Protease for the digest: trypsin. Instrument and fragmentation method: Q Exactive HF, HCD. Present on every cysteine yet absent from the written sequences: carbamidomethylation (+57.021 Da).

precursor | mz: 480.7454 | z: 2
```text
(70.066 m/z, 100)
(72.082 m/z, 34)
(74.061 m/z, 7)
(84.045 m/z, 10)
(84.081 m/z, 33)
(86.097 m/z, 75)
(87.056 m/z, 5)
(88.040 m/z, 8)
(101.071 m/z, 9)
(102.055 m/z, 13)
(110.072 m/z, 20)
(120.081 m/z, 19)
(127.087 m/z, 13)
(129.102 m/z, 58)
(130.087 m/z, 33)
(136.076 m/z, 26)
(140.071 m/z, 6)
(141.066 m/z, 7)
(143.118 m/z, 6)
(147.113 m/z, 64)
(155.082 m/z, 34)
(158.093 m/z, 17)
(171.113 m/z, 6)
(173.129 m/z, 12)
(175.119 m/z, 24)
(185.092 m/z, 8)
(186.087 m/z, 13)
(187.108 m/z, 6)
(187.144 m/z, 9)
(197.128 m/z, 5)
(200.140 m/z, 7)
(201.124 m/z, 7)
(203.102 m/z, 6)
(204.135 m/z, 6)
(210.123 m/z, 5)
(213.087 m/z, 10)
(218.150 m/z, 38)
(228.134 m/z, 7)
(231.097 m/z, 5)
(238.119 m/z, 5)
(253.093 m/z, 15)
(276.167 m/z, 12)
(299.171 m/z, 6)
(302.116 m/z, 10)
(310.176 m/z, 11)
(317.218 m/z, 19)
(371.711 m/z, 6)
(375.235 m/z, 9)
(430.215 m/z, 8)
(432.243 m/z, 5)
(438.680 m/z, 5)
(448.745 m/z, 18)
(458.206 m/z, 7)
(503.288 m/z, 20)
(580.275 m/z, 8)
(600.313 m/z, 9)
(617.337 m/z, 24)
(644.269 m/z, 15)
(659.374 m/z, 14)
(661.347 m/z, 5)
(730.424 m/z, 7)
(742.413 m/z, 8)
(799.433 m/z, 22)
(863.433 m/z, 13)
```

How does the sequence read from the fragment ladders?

Since the precursor at m/z 480.7454 has charge 2+, its neutral mass is 959.476 Da.

Take water plus a proton (19.018) as the start and read the y series from the C-terminus:
y1 147.113: +128.095 = K
y2 218.150: +71.037 = A
y3 317.218: +99.068 = V
y4 432.243: +115.025 = D
y5 503.288: +71.045 = A
y? 659.374: +156.086 = a gap (could be R, or G + V, in either order)
y? 863.433: +204.059 = a gap (could be G + M(+15.99), in either order)
What is left from the last y ion to MH+: 97.05 = P

b fragments, read from the N-terminus, starting with one proton (1.007):
b2 155.082: +154.075 = a gap (could be G + P, in either order)
b3 302.116: +147.034 = M(+15.99)
b? 458.206: +156.090 = a gap (could be R, or G + V, in either order)
b? 644.269: +186.063 = a gap (could be W, or A + D, or E + G, in either order)
Delta mass, final b ion to full peptide (MH+ minus water): 298.20 = a stretch that the mass alone does not identify

Between the cleavages of b 155.082 and y 863.433, by the precursor mass: 57.02 = G

Combined: PGM[+15.9949]<gap 156.090>ADVAK. These steps give only the mass of each gap.

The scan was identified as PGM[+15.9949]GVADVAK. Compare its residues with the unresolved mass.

156.090 = GV (calculated 156.090)
Its calculated mass is 959.475 Da, and the precursor gives 959.476.

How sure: 99%
Fragment matches: 70.066 P immonium, 72.082 V immonium, 84.081 K-NH3 immonium, 88.040 D immonium, 127.087 a2, 129.102 y1-H2O, 130.087 y1-NH3, 143.118 int(VA-CO), 147.113 y1, 155.082 b2, 171.113 int(VA), 200.140 y2-H2O, 201.124 y2-NH3, 218.150 y2, 228.134 int(GVA), 238.119 b3-CH4SO, 302.116 b3, 317.218 y3, 430.215 a5, 432.243 y4, 448.745 parent-CH4SO++, 458.206 b5, 503.288 y5, 580.275 b7-CH4SO, 644.269 b7, 659.374 y7, 742.413 y8-CH4SO, 799.433 y9-CH4SO, 863.433 y9